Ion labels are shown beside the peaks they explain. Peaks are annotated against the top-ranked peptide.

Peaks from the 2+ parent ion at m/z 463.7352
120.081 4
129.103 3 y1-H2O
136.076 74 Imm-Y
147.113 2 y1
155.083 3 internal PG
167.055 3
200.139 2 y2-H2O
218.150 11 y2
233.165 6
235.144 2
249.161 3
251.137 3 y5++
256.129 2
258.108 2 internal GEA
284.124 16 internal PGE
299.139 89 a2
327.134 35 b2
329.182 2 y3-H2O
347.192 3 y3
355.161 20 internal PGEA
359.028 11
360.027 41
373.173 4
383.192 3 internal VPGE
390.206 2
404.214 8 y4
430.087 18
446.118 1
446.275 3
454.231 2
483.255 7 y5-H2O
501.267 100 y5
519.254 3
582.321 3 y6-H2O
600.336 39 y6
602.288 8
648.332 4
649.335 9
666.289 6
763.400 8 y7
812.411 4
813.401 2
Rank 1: YYVPGEAK
Confidence: confident
Modifications: none; Calculated mass: 925.4545 Da; Mass error: +1.4 ppm; Share of listed intensity explained: 76%; Backbone bonds with an ion: 7 of 7; Precursor neutral mass: 925.456 Da; Cleavage: one end was not made by the enzyme

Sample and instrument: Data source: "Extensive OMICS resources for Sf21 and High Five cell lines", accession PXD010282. Organisms in this study: Spodoptera frugiperda and Trichoplusia ni. Recorded for this sample: strain: High Five; material: cells; extract: tryptic peptides, high pH reversed-phase prefractionated; method: MaxQuant Andromeda peak list, HCD FTMS. For digestion, trypsin was used. The software merged each recognised isotope cluster into one peak at charge 1.